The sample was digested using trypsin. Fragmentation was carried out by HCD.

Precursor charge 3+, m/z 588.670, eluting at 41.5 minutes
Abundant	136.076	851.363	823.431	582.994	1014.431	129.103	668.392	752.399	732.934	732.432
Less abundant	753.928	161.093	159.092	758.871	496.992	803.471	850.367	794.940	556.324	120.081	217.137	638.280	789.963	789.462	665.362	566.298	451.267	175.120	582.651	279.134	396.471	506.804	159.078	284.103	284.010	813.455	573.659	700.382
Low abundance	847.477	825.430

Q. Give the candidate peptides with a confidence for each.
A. WNKGTILKASVDYIR
Probability correct: 99%

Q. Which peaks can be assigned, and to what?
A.
- Y immonium, 136.076
- int(GT), 159.078
- W immonium, 159.092
- y1, 175.120
- b2-NH3, 284.103
- y3, 451.267
- b9^2, 506.804
- y4, 566.298
- precursor-H2O^3, 582.651
- precursor-NH3^3, 582.994
- y5, 665.362
- y12^2, 668.392
- b6, 700.382
- y13^2, 732.432
- y13^2+i, 732.934
- y6, 752.399
- y14^2, 789.462
- y14^2+i, 789.963
- b7, 813.455
- y7, 823.431

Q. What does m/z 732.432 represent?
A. The peak at m/z 732.432 is assigned to y13^2, which represents the last 13 residues (KGTILKASVDYIR), charge 2+.